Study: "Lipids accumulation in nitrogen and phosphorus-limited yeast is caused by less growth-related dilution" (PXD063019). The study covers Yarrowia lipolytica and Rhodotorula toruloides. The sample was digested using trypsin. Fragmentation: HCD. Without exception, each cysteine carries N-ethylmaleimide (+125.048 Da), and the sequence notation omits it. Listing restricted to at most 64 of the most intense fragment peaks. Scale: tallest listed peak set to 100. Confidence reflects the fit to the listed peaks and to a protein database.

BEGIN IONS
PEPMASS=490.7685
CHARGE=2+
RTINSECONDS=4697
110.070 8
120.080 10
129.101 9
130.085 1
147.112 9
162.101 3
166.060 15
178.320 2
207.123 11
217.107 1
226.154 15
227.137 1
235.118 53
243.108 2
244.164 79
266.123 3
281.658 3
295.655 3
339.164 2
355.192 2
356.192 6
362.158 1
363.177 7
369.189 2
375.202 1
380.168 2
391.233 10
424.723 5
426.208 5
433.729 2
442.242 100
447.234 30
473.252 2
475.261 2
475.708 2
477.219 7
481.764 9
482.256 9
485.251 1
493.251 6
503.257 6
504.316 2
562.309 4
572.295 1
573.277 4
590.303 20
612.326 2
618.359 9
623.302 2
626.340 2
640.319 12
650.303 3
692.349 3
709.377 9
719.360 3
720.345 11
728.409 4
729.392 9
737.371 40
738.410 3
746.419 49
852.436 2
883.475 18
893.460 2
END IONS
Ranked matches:
* PHQNLFPK	99%
Mods: none; Explained intensity: 83%; Observed mass: 979.522 Da; Peptide ends: one end was not made by the enzyme
Ions assigned:
- 110.070: imm(H)
- 120.080: imm(F)
- 129.101: y1-18
- 130.085: y1-17
- 147.112: y1
- 207.123: a2
- 217.107: b2-18
- 226.154: y2-18
- 227.137: y2-17
- 235.118: b2
- 243.108: int(QN)
- 244.164: y2
- 266.123: int(HQ)
- 295.655: b5^2
- 356.192: int(QNL)
- 363.177: b3
- 369.189: b6^2
- 375.202: int(NLF)
- 380.168: int(HQN)
- 391.233: y3
- 433.729: y7-17^2
- 442.242: y7^2
- 477.219: b4
- 481.764: p-18^2
- 482.256: p-17^2
- 493.251: int(HQNL)
- 503.257: int(QNLF)
- 504.316: y4
- 562.309: a5
- 572.295: b5-18
- 573.277: b5-17
- 590.303: b5
- 618.359: y5
- 709.377: a6
- 719.360: b6-18
- 720.345: b6-17
- 729.392: y6-17
- 737.371: b6
- 746.419: y6
- 883.475: y7